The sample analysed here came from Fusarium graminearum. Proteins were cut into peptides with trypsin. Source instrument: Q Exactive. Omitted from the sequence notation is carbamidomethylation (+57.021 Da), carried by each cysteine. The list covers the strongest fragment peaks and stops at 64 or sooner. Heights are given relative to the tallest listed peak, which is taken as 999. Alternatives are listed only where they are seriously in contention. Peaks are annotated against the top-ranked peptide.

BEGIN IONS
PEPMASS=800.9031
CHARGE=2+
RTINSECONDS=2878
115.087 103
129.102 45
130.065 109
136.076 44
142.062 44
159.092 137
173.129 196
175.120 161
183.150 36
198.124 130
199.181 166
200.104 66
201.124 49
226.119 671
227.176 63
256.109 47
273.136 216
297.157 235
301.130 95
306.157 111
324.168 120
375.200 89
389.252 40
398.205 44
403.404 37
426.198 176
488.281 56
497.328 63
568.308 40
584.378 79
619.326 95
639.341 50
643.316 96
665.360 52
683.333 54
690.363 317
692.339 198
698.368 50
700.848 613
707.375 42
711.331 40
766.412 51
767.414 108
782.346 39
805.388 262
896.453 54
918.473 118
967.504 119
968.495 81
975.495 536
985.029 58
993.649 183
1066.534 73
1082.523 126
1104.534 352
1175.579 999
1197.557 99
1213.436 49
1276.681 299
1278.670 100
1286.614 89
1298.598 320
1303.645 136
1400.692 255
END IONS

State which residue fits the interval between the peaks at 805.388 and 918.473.
The residue mass of leucine or isoleucine (L/I) is 113.084, which matches the gap of 113.085.

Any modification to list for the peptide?
Modifications to report: none.

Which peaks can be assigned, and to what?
{"175.120": "y1 +R", "375.200": "y3 +AE", "488.281": "y4 +L", "619.326": "y5 +M", "690.363": "y6 +A", "805.388": "y7 +D", "918.473": "y8 +L", "975.495": "y9 +G", "1104.534": "y10 +E", "1175.579": "y11 +A", "1303.645": "y12 +Q", "1400.692": "y13 +P", "700.848": "y13++", "201.124": "b2 +TV", "683.333": "b7", "1286.614": "y12-NH3", "643.316": "y12-H2O++", "692.339": "y13-NH3++", "173.129": "a2", "198.124": "int. PQ-CO", "200.104": "int. QA", "226.119": "int. PQ", "297.157": "int. PQA", "426.198": "int. PQAE"}

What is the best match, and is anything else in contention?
{"TVPQAEGLDAMLAER": 0.99}

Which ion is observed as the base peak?
m/z 1175.579 is due to y11, that is, the last 11 residues (AEGLDAMLAER), charge 1+.

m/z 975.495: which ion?
At m/z 975.495 the ion is y9, which denotes the last 9 residues (GLDAMLAER), charge 1+.

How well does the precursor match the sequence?
We calculate m/z 800.9036, so the error is -0.6 ppm.